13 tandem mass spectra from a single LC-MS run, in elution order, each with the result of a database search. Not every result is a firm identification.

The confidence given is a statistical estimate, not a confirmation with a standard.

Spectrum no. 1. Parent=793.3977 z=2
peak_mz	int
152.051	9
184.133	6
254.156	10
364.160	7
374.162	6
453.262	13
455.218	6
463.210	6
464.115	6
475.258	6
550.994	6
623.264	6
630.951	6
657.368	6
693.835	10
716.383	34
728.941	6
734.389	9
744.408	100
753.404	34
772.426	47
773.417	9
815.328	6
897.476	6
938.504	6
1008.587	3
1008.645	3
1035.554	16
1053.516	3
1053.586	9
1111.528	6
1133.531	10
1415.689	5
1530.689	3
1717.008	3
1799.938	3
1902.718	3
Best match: AQPRPPS(+79.97)PSLTAQR
ID confidence: 85%
Close rivals: AQPRPPSPS(+79.97)LTAQR [5%]
Same sequence; the site is what is uncertain.
Modifications: phosphorylation on S7 | Precursor error: +2.2 ppm | Neutral mass: 1584.781 Da
Assignments (top candidate): 453.26 b4; 475.26 y4; 657.37 y6-H2O; 693.84 y12²⁺; 716.38 b7-H3PO4; 744.41 precursor-H3PO4²⁺; 772.43 y7; 938.50 y9-H3PO4; 1035.55 y10-H3PO4; 1111.53 b10; 1133.53 y10

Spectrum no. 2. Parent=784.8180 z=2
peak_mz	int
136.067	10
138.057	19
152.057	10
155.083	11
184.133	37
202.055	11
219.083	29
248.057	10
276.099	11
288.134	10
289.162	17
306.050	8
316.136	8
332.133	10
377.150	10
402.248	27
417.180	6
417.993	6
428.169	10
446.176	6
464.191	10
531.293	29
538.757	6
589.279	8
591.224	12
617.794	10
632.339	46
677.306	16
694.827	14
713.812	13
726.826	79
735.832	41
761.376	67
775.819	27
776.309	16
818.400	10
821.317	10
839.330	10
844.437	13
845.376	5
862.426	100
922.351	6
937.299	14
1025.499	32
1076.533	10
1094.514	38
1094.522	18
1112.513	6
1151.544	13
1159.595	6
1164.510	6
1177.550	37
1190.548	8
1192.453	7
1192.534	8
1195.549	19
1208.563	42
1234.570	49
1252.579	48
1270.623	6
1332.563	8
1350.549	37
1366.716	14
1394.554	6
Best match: AM(+15.99)GTS(+79.97)YTETELNR
ID confidence: 98%
Modifications: oxidation on M2 and phosphorylation on S5 | Precursor error: -0.7 ppm | Taxon: Arabidopsis thaliana | Neutral mass: 1567.621 Da
Assignments: 155.08 b2-CH4SO; 219.08 b2; 276.10 b3; 289.16 y2; 377.15 b4; 402.25 y3; 446.18 b5-H3PO4; 531.29 y4; 632.34 y5; 735.83 precursor-H3PO4²⁺; 761.38 y6; 775.82 precursor-H2O²⁺; 776.31 precursor-NH3²⁺; 839.33 b8-H3PO4; 862.43 y7; 937.30 b8; 1025.50 y8; 1094.51 y9-H3PO4; 1195.55 y10-H3PO4; 1252.58 y11-H3PO4; 1332.56 y11-H2O; 1350.55 y11

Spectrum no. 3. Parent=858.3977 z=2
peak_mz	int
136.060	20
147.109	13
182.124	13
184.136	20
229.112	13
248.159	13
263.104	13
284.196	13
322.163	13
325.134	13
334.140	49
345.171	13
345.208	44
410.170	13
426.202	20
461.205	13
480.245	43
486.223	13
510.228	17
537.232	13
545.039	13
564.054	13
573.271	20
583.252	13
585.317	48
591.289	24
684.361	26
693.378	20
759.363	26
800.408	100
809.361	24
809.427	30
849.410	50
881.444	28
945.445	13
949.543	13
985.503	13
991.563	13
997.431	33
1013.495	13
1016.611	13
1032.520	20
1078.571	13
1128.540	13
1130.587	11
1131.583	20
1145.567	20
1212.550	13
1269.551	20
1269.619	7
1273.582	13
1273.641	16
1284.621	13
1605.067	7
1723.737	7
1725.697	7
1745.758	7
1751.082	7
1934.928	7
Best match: AFDLGSKPEGTST(+79.97)PTK
ID confidence: 50%
Close rivals: AFDLGSKPEGTS(+79.97)TPTK [15%]; AFDLGSKPEGT(+79.97)STPTK [15%]
Same sequence; the site is what is uncertain.
Neutral mass: 1714.781 Da
Assignments (top candidate): 248.16 y2; 334.14 b3; 345.21 y3; 573.27 b6-H2O; 997.43 y9; 1212.55 y11; 1269.55 y12; 1273.58 b13-H3PO4

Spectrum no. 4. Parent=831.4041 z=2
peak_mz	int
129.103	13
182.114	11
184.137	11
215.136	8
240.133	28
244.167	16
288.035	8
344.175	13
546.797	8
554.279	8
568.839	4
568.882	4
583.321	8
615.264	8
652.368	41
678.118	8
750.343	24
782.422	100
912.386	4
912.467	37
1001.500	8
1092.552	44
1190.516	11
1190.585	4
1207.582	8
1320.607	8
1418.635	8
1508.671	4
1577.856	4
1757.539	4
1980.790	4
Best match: TIEKPVEDPS(+79.97)ELPK
ID confidence: 90%
Modifications: phosphorylation on S10 | Precursor error: -1.5 ppm | Neutral mass: 1660.794 Da
Assignments: 215.14 b2; 244.17 y2; 344.18 b3; 652.37 y6-H3PO4; 750.34 y6; 782.42 precursor-H3PO4²⁺; 912.47 b8; 1092.55 y10-H3PO4; 1190.52 y10; 1207.58 b11-H3PO4; 1418.64 b12

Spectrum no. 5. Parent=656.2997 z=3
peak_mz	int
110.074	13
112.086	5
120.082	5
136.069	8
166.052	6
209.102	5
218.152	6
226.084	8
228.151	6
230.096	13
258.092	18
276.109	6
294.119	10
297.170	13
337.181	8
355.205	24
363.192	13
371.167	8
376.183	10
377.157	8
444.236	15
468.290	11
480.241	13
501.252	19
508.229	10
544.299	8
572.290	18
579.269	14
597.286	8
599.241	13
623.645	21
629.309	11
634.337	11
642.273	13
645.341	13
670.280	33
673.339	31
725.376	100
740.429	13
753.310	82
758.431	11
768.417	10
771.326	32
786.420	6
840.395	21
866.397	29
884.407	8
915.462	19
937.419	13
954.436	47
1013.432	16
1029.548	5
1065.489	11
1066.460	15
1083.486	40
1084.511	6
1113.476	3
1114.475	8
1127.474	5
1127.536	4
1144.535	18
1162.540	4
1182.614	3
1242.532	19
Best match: RAS(+79.97)FGATIENDPC(+57.02)IHAK
ID confidence: 99%
Modifications: phosphorylation on S3 and carbamidomethylation on C13 | Precursor error: +0.2 ppm | Neutral mass: 1965.877 Da
Assignments: 112.09 immonium R-NH3; 120.08 immonium F; 209.10 HA internal; 218.15 y2; 230.10 PC(+57.02)-CO internal; 258.09 PC(+57.02) internal; 297.17 b3-H3PO4; 337.18 b7-H3PO4²⁺; 355.21 y3; 363.19 y6²⁺; 377.16 b7-H2O²⁺; 444.24 b4-H3PO4; 468.29 y4; 501.25 b5-H3PO4; 572.29 b6-H3PO4; 579.27 PC(+57.02)IHA internal; 599.24 b5; 623.65 precursor-H3PO4³⁺; 642.27 a6; 670.28 b6; 673.34 b7-H3PO4; 725.38 y6; 753.31 b7-H2O; 771.33 b7; 786.42 b8-H3PO4; 840.40 y7; 866.40 b8-H2O; 884.41 b8; 915.46 b9-H3PO4; 937.42 y8-NH3; 954.44 y8; 1013.43 b9; 1065.49 y9-H2O; 1066.46 y9-NH3; 1083.49 y9; 1127.47 b10; 1144.54 b11-H3PO4; 1242.53 b11

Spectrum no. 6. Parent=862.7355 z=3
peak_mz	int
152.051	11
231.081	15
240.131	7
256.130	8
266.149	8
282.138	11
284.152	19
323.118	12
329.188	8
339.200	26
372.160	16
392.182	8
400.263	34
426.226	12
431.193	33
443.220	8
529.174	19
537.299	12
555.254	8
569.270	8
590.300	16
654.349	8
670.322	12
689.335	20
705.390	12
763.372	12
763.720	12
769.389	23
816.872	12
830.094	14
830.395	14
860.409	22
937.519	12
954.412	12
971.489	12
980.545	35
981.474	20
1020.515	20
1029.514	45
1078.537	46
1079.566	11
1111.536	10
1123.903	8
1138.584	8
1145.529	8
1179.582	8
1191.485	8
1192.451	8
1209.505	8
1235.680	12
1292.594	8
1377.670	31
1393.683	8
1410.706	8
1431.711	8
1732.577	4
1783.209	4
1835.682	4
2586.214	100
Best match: S(+79.97)LTM(+15.99)PAAVSPGTPTTPTTPTT(+79.97)PRK
ID confidence: 40%
Close rivals: S(+79.97)LTM(+15.99)PAAVSPGTPTTPTT(+79.97)PTTPRK [20%]; SLT(+79.97)M(+15.99)PAAVSPGTPTTPTTPTT(+79.97)PRK [10%]; SLT(+79.97)M(+15.99)PAAVSPGTPTTPTT(+79.97)PTTPRK [5%]
Same sequence; the site is what is uncertain.
Neutral mass: 2585.185 Da
Assignments (top candidate): 240.13 PAA internal; 256.13 PGT internal; 282.14 y4-H2O²⁺; 339.20 PAAV internal; 400.26 y3; 431.19 b4-H3PO4; 529.17 b4; 590.30 y10²⁺; 670.32 b7-H3PO4; 689.34 y12²⁺; 769.39 b8-H3PO4; 860.41 y16²⁺; 954.41 b9; 980.55 y9-H3PO4; 981.47 y8; 1020.52 y20-H2O²⁺; 1029.51 y20²⁺; 1078.54 y9; 1111.54 b12-H3PO4; 1145.53 b12-CH4SO; 1179.58 y10; 1209.51 b12; 1377.67 y12; 1410.71 b15-H3PO4

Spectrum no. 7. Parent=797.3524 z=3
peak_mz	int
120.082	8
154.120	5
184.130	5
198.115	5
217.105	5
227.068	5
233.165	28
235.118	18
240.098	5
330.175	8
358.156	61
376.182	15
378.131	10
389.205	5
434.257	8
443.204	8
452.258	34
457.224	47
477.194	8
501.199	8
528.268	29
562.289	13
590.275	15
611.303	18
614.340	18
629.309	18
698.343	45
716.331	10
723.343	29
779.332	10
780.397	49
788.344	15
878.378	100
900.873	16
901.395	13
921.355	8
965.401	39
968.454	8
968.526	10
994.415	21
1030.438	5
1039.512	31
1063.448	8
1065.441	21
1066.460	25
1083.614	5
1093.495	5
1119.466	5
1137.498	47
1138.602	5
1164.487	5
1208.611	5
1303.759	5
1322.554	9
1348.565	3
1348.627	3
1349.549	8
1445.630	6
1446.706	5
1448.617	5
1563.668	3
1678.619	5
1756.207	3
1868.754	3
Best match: LFDDVSTS(+79.97)PPASYHEPDPHAK
ID confidence: 70%
Close rivals: LFDDVS(+79.97)TSPPASYHEPDPHAK [10%]; LFDDVST(+79.97)SPPASYHEPDPHAK [10%]
Same sequence; the site is what is uncertain.
Neutral mass: 2389.035 Da
Assignments (top candidate): 120.08 immonium F; 233.17 a2; 376.18 b3; 452.26 y4; 590.28 b5; 723.34 y13²⁺; 900.87 y16²⁺; 1065.44 y19²⁺; 1093.50 y9; 1348.63 y12

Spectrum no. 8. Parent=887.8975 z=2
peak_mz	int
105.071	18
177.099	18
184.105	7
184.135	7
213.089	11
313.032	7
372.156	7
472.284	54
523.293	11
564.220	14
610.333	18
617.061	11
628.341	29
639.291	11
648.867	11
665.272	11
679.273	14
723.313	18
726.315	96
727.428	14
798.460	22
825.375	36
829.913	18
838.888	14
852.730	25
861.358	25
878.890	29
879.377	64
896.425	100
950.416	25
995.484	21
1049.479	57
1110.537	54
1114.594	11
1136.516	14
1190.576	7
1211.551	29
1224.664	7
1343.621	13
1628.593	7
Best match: GFETETDVAVSS(+79.97)PVTR
ID confidence: 95%
Modifications: phosphorylation on S12 | Precursor error: -1.0 ppm | Neutral mass: 1773.780 Da
Assignments: 177.10 a2; 472.28 y4; 564.22 b5; 628.34 y6-H3PO4; 639.29 y5; 665.27 b6; 726.32 y6; 798.46 y8-H3PO4; 825.38 y7; 861.36 b8-H2O; 878.89 precursor-H2O²⁺; 879.38 b8; 896.43 y8; 950.42 b9; 995.48 y9; 1049.48 b10; 1110.54 y10; 1136.52 b11; 1211.55 y11

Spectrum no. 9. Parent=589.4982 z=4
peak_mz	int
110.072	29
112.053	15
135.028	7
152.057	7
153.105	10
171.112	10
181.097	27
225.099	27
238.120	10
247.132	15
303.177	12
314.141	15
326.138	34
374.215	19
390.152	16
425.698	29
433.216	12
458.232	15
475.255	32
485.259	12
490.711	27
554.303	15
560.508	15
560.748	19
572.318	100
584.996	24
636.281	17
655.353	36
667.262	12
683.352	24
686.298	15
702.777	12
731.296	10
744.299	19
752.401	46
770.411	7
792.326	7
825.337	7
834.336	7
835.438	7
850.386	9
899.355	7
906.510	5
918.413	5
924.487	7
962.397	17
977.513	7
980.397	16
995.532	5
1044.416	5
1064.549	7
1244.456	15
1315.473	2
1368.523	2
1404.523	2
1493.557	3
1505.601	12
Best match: HSHHHSSST(+79.97)PSAATPT(+79.97)PTAGAR
ID confidence: 35%
Close rivals: HSHHHSSS(+79.97)TPSAATPT(+79.97)PTAGAR [20%]; HSHHHS(+79.97)SSTPSAATPT(+79.97)PTAGAR [20%]; HSHHHSS(+79.97)STPSAATPT(+79.97)PTAGAR [20%]
Same sequence; the site is what is uncertain.
Neutral mass: 2353.964 Da
Assignments (top candidate): 110.07 immonium H; 225.10 b2; 303.18 y3; 374.22 y4; 425.70 y8²⁺; 458.23 y5-NH3; 475.26 y5; 490.71 b9-H3PO4²⁺; 554.30 y6-H2O; 572.32 y6; 585.00 precursor-H2O⁴⁺; 636.28 b5; 655.35 y7-H3PO4; 667.26 b12²⁺; 702.78 b13²⁺; 744.30 b14-H2O²⁺; 752.40 y8-H3PO4; 792.33 b7-H2O; 850.39 y8; 924.49 y10-H3PO4; 980.40 b9-H3PO4; 995.53 y11-H3PO4; 1244.46 b11-H2O; 1315.47 b12-H2O; 1404.52 b13; 1505.60 b14

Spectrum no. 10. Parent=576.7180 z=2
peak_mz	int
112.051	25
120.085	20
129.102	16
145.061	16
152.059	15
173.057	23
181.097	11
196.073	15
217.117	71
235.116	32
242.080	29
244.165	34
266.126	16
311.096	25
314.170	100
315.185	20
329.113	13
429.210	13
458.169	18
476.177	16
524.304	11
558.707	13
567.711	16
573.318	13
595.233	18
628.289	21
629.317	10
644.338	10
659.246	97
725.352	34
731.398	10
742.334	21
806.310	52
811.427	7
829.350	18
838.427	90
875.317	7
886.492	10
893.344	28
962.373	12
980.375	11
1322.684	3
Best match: DGSSFSM(+15.99)T(+79.97)PK
ID confidence: 95%
Close rivals: DGSSFS(+79.97)M(+15.99)TPK [5%]
Same sequence; the site is what is uncertain.
Modifications: oxidation on M7 and phosphorylation on T8 | Precursor error: +0.7 ppm | Neutral mass: 1151.421 Da
Assignments (top candidate): 129.10 y1-H2O; 145.06 a2; 173.06 b2; 242.08 b3-H2O; 244.17 y2; 329.11 b4-H2O; 476.18 b5-H2O; 567.71 precursor-H2O²⁺; 659.25 y5; 806.31 y6; 829.35 y7-CH4SO; 893.34 y7; 962.37 y8-H2O; 980.38 y8

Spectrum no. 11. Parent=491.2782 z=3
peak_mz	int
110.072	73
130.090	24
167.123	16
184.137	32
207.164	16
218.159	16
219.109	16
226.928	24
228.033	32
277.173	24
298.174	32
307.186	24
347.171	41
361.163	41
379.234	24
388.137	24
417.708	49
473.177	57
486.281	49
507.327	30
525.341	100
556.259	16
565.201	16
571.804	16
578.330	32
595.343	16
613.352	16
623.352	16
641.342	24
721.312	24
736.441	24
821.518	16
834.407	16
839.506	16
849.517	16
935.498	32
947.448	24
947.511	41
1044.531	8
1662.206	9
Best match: LRS(+79.97)FHLLPPIAK
ID confidence: 90%
Modifications: phosphorylation on S3 | Precursor error: +1.1 ppm | Neutral mass: 1470.813 Da
Assignments: 110.07 immonium H; 361.16 b5²⁺; 379.23 PPIA internal; 417.71 b6²⁺; 486.28 b4-H3PO4; 525.34 y5; 623.35 b5-H3PO4; 721.31 b5; 834.41 b6; 849.52 b7-H3PO4; 1044.53 b8

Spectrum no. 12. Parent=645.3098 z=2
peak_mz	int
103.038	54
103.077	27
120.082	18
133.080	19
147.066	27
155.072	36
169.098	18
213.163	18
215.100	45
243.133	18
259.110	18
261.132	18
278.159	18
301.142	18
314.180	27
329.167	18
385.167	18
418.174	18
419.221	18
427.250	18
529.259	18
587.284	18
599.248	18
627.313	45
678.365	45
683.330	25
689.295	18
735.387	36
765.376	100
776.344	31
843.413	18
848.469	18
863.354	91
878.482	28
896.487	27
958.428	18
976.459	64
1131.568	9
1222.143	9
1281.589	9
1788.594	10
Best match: DVVLSSS(+79.97)SFLR
ID confidence: 65%
Close rivals: DVVLSSSS(+79.97)FLR [30%]
Same sequence; the site is what is uncertain.
Neutral mass: 1288.605 Da
Assignments (top candidate): 120.08 immonium F; 215.10 b2; 427.25 b4; 529.26 y9-H2O²⁺; 689.30 y5; 765.38 y7-H3PO4; 863.35 y7; 958.43 y8-H2O

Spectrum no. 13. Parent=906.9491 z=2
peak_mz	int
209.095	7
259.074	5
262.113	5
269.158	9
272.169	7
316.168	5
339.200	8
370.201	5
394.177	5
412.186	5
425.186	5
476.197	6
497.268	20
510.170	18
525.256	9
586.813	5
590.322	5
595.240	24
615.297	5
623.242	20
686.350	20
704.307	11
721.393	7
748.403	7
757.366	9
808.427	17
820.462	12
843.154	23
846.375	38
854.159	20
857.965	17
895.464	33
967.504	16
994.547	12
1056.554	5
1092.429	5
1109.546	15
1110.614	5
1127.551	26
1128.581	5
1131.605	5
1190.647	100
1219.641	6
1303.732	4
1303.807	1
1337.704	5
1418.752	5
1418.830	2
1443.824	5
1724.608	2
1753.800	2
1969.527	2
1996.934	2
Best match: NS(+79.97)LDIPVVSPEPNVPR
ID confidence: 90%
Modifications: phosphorylation on S2 | Precursor error: +1.0 ppm | Neutral mass: 1811.884 Da
Assignments: 272.17 y2; 412.19 b4-H3PO4; 510.17 b4; 623.24 b5; 721.39 b7-H3PO4; 808.43 y7; 820.46 b8-H3PO4; 857.97 precursor-H3PO4²⁺; 895.46 y8; 994.55 y9; 1190.65 y11; 1303.73 y12; 1418.75 y13

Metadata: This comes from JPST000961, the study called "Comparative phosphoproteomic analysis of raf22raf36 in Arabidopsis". Source species: Arabidopsis thaliana. The peptides come from proteins digested with trypsin. The spectra were recorded on TripleTOF 5600.